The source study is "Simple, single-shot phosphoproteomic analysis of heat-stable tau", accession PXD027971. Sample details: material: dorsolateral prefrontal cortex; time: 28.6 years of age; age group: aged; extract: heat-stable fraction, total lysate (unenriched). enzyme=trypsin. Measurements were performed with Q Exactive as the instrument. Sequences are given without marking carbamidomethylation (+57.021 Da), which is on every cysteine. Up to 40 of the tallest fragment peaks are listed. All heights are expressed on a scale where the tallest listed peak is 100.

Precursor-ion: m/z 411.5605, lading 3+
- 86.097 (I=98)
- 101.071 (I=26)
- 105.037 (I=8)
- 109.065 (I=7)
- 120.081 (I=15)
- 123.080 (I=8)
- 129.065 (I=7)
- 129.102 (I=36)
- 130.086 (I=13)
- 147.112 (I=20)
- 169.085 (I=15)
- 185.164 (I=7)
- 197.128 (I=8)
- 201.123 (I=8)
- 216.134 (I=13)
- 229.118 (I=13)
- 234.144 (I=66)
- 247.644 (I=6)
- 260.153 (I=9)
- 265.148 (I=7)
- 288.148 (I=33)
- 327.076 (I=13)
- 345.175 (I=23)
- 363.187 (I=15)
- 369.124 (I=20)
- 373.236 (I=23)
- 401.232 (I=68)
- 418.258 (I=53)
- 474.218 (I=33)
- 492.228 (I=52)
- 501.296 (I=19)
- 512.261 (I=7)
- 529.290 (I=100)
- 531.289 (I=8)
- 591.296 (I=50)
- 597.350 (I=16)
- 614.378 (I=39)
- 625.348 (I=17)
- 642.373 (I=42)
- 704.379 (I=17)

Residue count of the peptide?
The peptide has 10 residues.

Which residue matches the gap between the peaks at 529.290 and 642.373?
Gap: 113.083 | Match: leucine or isoleucine (L/I) | Residue mass: 113.084

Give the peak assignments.
529.290 → b4
86.097 → immonium L/I
401.232 → b3
234.144 → y2
492.228 → y4
591.296 → y5
642.373 → b5
614.378 → a5
129.102 → y1-18
474.218 → y4-18
288.148 → b2
101.071 → immonium Q
373.236 → a3
345.175 → y3-18
147.112 → y1
501.296 → a4
704.379 → y6
625.348 → b5-17
363.187 → y3
216.134 → y2-18
229.118 → int VE
130.086 → y1-17
260.153 → a2
201.123 → int VE-28
109.065 → y2-17^2
265.148 → b4^2
512.261 → b4-17

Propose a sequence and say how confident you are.
#1 RMLQLVEESK | 0.99